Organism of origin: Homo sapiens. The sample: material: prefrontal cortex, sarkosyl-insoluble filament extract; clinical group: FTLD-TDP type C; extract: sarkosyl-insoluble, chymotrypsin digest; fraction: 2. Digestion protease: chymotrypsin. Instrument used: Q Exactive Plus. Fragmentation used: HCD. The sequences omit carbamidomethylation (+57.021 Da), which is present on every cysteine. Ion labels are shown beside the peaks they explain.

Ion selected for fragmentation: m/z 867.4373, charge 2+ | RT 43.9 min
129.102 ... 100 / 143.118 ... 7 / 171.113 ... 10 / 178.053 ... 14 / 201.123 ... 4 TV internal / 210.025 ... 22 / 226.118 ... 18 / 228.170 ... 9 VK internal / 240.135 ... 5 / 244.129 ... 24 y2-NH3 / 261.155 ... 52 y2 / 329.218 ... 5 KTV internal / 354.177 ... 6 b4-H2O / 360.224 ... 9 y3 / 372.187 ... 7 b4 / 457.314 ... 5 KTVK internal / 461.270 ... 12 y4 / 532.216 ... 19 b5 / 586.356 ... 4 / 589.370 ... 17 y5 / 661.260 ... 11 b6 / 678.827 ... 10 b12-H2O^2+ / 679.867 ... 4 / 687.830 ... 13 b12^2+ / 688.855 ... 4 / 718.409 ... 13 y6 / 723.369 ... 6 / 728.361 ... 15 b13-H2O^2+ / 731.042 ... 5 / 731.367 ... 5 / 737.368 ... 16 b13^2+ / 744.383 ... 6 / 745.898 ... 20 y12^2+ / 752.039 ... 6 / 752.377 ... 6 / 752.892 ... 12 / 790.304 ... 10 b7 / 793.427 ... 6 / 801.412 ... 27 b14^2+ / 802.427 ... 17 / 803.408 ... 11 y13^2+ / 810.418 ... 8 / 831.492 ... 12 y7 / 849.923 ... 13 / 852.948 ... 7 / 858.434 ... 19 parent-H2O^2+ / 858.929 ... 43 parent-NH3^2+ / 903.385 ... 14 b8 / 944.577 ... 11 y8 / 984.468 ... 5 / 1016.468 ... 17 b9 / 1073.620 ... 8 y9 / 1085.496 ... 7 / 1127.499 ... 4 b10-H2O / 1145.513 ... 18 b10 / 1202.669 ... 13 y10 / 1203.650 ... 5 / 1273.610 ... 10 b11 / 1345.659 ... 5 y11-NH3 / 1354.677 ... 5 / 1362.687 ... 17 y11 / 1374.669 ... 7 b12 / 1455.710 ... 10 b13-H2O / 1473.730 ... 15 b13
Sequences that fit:
#1 GADKCEELLEKTVKN 0.99
Elemental formula: C72H124N20O27S
Matched intensity: 64%
From protein: Core histone macro-H2A.1 (MACROH2A1, O75367)
Order not fixed by the main ion series: G1-A2